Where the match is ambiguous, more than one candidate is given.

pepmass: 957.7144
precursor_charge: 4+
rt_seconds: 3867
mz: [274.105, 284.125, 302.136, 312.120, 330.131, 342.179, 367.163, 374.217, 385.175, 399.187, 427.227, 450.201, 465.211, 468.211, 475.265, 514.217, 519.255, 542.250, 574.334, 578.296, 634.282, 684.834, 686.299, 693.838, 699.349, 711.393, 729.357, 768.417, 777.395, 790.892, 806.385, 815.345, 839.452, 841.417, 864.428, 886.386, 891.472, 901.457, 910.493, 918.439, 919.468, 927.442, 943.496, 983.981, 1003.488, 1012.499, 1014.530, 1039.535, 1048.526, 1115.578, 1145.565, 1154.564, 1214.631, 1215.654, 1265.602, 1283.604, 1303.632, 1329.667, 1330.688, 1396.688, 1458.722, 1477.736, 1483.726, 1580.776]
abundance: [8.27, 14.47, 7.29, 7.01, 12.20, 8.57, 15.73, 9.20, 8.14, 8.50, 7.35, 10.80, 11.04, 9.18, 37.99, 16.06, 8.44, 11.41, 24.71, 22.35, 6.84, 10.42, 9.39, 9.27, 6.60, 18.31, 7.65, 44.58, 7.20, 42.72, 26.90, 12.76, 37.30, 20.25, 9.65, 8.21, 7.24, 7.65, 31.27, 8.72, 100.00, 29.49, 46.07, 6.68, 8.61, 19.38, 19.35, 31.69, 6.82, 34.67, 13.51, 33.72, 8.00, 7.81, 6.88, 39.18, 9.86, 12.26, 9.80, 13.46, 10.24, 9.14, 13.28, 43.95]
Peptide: AAAQPHTEIPEGTTAEEAGIGDTPSLEDEAAGHVTQAR
Estimated confidence: 99%
Chemical formula: C159H251N47O63 | Backbone bonds with an ion: 22 of 37 | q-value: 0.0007 | Organism: Homo sapiens | Cleavage: one end was not made by the enzyme
Ion assignments:
274.105: internal GDT
284.125: internal PEG
302.136: internal TAE
312.120: internal AEE-18
330.131: internal AEE
342.179: b4
374.217: y3
385.175: internal PEGT
465.211: internal PHTE
475.265: y4
542.250: internal PSLED
574.334: y5
578.296: internal PHTEI
693.838: b14-18^2+
711.393: y6
729.357: b15-18^2+
768.417: y7
790.892: y15^2+
806.385: b8
839.452: y8
841.417: y16^2+
891.472: a9
901.457: b9-18
910.493: y9
918.439: y18-18^2+
919.468: b9
927.442: y18^2+
983.981: y19^2+
1003.488: y20-18^2+
1012.499: y20^2+
1039.535: y10
1145.565: b11
1154.564: y11
1265.602: y12-18
1283.604: y12
1303.632: b13
1396.688: y13
1483.726: y14
1580.776: y15

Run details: Origin (species): Homo sapiens. Enzyme: trypsin. The instrument was Q Exactive, and the fragmentation method was HCD.